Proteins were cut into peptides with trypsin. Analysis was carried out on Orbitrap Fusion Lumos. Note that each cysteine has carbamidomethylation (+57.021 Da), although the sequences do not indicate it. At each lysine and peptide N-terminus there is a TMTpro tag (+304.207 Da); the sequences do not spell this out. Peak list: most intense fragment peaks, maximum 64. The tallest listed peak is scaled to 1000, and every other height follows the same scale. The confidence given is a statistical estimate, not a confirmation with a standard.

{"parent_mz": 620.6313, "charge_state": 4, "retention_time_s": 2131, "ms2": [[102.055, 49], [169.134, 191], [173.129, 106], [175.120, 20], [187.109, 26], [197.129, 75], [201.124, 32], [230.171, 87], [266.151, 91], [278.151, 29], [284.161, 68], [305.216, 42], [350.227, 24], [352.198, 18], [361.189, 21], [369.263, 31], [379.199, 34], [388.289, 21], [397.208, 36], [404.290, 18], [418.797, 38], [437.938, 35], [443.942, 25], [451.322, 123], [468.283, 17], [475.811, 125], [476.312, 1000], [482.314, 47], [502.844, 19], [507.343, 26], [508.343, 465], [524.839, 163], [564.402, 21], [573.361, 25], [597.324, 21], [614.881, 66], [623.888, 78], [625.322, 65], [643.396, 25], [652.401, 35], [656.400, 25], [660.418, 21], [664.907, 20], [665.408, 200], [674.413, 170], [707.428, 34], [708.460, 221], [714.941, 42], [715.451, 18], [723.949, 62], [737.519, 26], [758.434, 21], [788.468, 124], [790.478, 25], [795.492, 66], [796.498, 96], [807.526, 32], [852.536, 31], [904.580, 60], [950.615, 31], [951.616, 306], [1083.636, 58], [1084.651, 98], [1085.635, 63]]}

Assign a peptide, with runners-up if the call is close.
KVDPPTTVEPVSLGK (prob. 0.99)

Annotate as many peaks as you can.
b3^2+	476.312
y2	508.343
b3	951.616
y4	708.460
b7-18^2+	665.408
internal-PV-28	169.134
b7^2+	674.413
b4^2+	524.839
b9^2+	788.468
y1	451.322
internal-TV-28	173.129
internal-PVS-18	266.151
b6^2+	623.888
internal-PV	197.129
internal-PVS	284.161
b6-18^2+	614.881
internal-PPTTVE	625.322
b8^2+	723.949
y6	904.580
E immonium	102.055
b8-18^2+	714.941
whole tag	305.216
b2^2+	418.797
internal-PPTT	397.208
y5	807.526
internal-TV	201.124
b1^2+	369.263
internal-VS	187.109
b1	737.519
b5^2+	573.361

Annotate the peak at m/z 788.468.
The peak at m/z 788.468 comes from b9^2+, that is, the first 9 residues (KVDPPTTVE), charge 2+.

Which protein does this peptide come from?
G protein-regulated inducer of neurite outgrowth 1 (Gprin1, Q3UNH4), residues 601 to 615.